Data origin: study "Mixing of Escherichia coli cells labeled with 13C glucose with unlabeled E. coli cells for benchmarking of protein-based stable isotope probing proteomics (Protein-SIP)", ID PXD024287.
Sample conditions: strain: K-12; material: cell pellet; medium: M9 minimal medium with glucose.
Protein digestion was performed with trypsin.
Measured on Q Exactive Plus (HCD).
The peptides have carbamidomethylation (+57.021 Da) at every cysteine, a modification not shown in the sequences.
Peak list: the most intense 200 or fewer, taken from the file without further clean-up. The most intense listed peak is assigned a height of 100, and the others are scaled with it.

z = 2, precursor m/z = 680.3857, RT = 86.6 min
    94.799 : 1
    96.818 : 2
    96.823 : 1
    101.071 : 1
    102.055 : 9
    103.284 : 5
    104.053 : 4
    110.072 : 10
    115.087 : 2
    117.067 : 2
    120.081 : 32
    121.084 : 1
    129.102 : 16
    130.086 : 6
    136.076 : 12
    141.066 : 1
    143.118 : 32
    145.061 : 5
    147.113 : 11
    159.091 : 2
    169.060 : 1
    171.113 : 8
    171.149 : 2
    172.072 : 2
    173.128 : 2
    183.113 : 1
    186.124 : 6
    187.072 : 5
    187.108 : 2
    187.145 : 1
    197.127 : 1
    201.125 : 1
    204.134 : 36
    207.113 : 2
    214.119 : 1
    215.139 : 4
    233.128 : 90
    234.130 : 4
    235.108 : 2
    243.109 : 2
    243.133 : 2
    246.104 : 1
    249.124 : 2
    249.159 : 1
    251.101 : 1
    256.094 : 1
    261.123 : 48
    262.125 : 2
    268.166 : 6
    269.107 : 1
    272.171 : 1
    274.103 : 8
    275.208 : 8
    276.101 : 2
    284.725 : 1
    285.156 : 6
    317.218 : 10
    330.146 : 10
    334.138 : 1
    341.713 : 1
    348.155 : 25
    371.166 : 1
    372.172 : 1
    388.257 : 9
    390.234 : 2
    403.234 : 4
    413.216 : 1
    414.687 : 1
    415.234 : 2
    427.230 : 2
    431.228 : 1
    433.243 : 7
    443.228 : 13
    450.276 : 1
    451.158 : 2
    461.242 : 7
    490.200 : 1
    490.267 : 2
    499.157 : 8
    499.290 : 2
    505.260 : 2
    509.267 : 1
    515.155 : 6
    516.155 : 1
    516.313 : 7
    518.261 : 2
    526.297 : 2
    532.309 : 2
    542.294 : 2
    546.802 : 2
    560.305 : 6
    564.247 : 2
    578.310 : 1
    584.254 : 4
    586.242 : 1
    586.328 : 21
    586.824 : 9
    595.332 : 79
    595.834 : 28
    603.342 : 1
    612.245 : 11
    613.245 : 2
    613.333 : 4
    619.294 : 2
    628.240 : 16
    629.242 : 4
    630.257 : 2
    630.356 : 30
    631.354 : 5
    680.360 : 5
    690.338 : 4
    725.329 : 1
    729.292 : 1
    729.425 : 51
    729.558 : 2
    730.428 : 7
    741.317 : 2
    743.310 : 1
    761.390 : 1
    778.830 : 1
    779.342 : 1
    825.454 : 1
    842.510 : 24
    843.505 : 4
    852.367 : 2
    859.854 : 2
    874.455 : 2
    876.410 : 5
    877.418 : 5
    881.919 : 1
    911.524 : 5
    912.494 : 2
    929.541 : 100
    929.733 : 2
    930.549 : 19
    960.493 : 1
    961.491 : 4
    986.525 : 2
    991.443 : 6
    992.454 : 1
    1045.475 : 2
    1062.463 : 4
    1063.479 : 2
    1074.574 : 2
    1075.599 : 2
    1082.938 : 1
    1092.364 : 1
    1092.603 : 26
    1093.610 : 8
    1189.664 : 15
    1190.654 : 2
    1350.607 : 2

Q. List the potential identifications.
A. GLPYSIVNQALGK
Certainty: 99%

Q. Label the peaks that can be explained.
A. {"147.11": "y1", "204.13": "y2", "317.22": "y3", "388.26": "y4", "516.31": "y5", "630.36": "y6", "729.43": "y7", "842.51": "y8", "929.54": "y9", "1092.60": "y10", "546.80": "y10^2", "1189.66": "y11", "595.33": "y11^2", "171.11": "b2", "268.17": "b3", "431.23": "b4", "518.26": "b5", "129.10": "y1-H2O", "130.09": "y1-NH3", "186.12": "y2-H2O", "187.11": "y2-NH3", "499.29": "y5-NH3", "911.52": "y9-H2O", "586.33": "y11-H2O^2", "413.22": "b4-H2O", "613.33": "b6-H2O", "143.12": "a2", "403.23": "a4", "490.27": "a5", "173.13": "int(SI-CO)", "183.11": "int(SI-H2O)", "201.13": "int(SI)", "214.12": "int(VN)", "233.13": "int(PY-CO)", "243.11": "int(NQ)", "251.10": "int(YS)", "261.12": "int(PY)", "330.15": "int(PYS-H2O)", "348.16": "int(PYS)", "427.23": "int(NQAL)", "461.24": "int(LPYS)", "560.31": "int(PYSIV)", "101.07": "Q immonium", "136.08": "Y immonium", "234.13": "int(PY-CO) isotope", "262.13": "int(PY) isotope", "586.82": "y11-H2O^2 isotope", "595.83": "y11^2 isotope", "631.35": "y6 isotope", "730.43": "y7 isotope", "843.51": "y8 isotope", "930.55": "y9 isotope", "1093.61": "y10 isotope"}